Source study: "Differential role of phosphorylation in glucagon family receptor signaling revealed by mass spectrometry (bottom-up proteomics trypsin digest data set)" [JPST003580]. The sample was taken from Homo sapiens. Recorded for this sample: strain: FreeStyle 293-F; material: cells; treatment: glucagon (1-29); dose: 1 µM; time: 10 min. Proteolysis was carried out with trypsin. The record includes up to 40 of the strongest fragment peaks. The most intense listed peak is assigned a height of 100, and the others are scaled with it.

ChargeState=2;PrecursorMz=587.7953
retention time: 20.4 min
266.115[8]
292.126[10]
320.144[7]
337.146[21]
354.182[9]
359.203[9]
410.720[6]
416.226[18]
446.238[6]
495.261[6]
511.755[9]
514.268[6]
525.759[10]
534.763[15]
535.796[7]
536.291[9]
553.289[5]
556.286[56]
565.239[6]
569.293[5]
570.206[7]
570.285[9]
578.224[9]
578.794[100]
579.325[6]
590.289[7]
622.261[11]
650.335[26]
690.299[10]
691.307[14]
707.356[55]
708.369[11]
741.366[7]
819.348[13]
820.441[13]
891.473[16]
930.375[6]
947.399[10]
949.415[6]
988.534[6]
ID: (+57.02)-EPALGPHGPSR, 0.65; alternatively E(+57.02)PALGPHGPSR, 0.25
Source protein: Isoform 2 of Ribonucleoprotein PTB-binding 1 (RAVER1, Q8IY67-2)
Taxon: Homo sapiens
Precursor neutral mass: 1173.576 Da
What each peak is, assuming the first:
y3+	359.203
y4+	416.226
y5+	553.289
y6+	650.335
y7+	707.356
y7++	354.182
y8+	820.441
y8++	410.720
y9+	891.473
y9++	446.238
y10+	988.534
b2-H2O+	266.115
b3-H2O+	337.146
b7-H2O+	741.366
precursor-H2O++	578.794